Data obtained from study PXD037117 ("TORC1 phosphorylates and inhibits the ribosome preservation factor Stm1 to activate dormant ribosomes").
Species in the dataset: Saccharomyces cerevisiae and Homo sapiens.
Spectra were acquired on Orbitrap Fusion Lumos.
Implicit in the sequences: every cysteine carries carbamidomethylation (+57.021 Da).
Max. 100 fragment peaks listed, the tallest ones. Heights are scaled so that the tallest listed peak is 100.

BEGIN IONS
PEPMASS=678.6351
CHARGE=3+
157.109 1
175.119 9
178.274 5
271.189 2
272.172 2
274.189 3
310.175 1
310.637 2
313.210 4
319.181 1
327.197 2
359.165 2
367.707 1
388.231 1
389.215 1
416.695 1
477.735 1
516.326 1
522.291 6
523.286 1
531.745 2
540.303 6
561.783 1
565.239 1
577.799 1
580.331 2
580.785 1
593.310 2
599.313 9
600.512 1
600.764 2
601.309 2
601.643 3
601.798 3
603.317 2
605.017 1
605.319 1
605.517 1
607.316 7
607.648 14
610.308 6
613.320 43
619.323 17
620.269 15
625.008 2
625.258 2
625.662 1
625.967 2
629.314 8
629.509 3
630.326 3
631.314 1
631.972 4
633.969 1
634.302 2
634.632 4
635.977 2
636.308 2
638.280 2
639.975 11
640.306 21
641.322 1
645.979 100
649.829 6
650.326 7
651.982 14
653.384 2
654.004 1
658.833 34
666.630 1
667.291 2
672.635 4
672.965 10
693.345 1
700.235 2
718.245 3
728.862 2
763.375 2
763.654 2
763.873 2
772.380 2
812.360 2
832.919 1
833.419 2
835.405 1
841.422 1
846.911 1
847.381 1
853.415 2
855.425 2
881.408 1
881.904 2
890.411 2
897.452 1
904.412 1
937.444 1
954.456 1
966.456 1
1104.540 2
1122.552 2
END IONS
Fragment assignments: 645.979 is precursor-H3PO4^3, 658.833 is y13^2, 620.269 is b5-H3PO4, 672.965 is precursor-NH3^3, 175.119 is y1, 650.326 is y13-NH3^2, 610.308 is y12^2, 649.829 is y13-H2O^2, 672.635 is precursor-H2O^3, 313.210 is b2, 601.798 is y12-NH3^2, 718.245 is b5, 1104.540 is y11-H2O, 881.904 is b17-H3PO4^2 M+1, 728.862 is y15-H3PO4^2, 1122.552 is y11, 359.165 is b6-H3PO4^2, 310.637 is b5-H3PO4^2, 700.235 is b5-H2O, 853.415 is y8, 890.411 is y17-H3PO4^2, 812.360 is y16-H3PO4^2, 954.456 is y9, 561.783 is y11^2, 157.109 is b2^2, 881.408 is b17-H3PO4^2, 835.405 is y8-H2O, 693.345 is y14-H3PO4^2, 937.444 is y9-NH3, 477.735 is y9^2
Interpretation: RRS[Phospho]AS[Phospho]PPPATSSSSSSRR (prob. 99%)
PTMs: phosphorylation on S3 and phosphorylation on S5
Calculated mass: 2032.8841 Da